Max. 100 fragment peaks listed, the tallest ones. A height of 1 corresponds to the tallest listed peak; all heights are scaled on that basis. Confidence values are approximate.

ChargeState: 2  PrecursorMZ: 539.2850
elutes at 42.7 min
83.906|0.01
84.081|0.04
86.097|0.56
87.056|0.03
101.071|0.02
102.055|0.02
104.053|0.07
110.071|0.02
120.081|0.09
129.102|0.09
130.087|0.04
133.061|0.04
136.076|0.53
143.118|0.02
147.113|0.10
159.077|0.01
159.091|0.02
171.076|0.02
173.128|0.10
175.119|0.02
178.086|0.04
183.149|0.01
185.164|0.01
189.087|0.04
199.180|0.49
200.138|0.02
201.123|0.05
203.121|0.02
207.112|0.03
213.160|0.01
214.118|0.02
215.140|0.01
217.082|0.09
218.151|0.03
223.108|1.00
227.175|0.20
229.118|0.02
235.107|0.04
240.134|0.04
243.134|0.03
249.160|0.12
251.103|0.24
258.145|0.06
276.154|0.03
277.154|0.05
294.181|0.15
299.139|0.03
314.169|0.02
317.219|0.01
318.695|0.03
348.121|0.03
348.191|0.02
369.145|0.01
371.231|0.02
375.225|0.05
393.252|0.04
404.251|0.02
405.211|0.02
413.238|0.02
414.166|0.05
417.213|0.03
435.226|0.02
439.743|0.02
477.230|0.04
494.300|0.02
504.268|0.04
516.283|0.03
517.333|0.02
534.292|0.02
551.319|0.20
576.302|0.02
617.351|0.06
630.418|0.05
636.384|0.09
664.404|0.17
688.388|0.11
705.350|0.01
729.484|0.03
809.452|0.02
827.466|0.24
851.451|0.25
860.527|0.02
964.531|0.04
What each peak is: {"147.11": "y1 +K", "294.18": "y2 +F", "393.25": "y3 +V", "494.30": "y4 +T", "551.32": "y5 +G", "664.40": "y6 +I", "827.47": "y7 +Y", "251.10": "b2 +SY", "414.17": "b3 +Y", "129.10": "y1-H2O", "130.09": "y1-NH3", "277.15": "y2-NH3", "534.29": "y5-NH3", "809.45": "y7-H2O", "223.11": "a2", "159.08": "internal GT", "173.13": "internal TV-CO", "201.12": "internal TV", "240.13": "internal GTV-H2O", "258.15": "internal GTV", "348.19": "internal TVF", "371.23": "internal IGTV", "405.21": "internal GTVF", "435.23": "internal YIGT", "84.08": "K-NH3 immonium", "86.10": "L/I immonium", "120.08": "F immonium", "136.08": "Y immonium"}
Possible peptides: {"SYYIGTVFK": "high"}
Mods: none; Monoisotopic mass: 1076.5542 Da; Error: +1.1 ppm; Explained intensity: 60%; Cleavages seen: 7 of 8; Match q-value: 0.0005; Protein: C-type lectin domain-containing protein (PSYICH_LOCUS13398, A0A9P0D610); Organism: Psylliodes chrysocephalus; Order taken from the database: S1-Y2
Apparently also in the isolation window: TDMVIISVAK/2 at m/z 538.80, with b2 217.08, y2 218.15, y3 317.22, b3 348.12, y4 404.25, y5 517.33, y6 630.42, y7 729.48, y8 860.53

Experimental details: The sample was taken from Psylliodes chrysocephalus. Sample details: material: whole body, adult females (pool of 4). enzyme=trypsin. The instrument in this experiment was Q Exactive; ions were fragmented by HCD.